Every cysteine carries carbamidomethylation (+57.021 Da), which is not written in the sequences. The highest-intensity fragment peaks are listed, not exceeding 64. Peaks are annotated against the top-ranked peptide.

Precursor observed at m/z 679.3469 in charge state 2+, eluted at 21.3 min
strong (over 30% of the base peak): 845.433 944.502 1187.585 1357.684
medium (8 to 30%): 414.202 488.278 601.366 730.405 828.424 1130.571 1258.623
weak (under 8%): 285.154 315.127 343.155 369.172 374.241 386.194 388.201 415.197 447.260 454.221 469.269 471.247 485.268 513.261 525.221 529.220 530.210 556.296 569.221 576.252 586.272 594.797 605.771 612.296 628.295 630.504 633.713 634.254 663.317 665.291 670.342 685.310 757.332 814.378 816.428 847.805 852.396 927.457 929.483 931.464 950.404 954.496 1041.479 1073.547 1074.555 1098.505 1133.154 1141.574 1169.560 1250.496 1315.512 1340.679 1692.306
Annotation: 1357.684 parent, 1187.585 y11, 845.433 y7, 944.502 y8, 1258.623 y12, 730.405 y6, 601.366 y5, 1130.571 y10, 414.202 b5, 488.278 y4, 315.127 internal AGGE, 670.342 parent-H2O²⁺, 485.268 a6, 1169.560 y11-H2O, 1073.547 y9, 628.295 b7, 513.261 b6, 1098.505 b11, 471.247 y4-NH3, 757.332 b8, 852.396 b9-H2O, 285.154 b4, 374.241 y3
Top hit: VAGGEVDEINNLK (99%)
Molecular formula: C57H96N16O22
Theoretical neutral mass: 1356.6885 Da
Cleavages seen: 11 of 12
Protein match: Serine hydroxymethyltransferase (PDIGIT_LOCUS11891, A0A9W4UPI5)
Species: Periconia digitata
Observed mass: 1356.679 Da

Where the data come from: The material is from Periconia digitata. Experimental condition: strain: Y3 (CNCM I-4278); material: mycelium. Peptides were produced with trypsin as the protease. Source instrument: timsTOF Pro.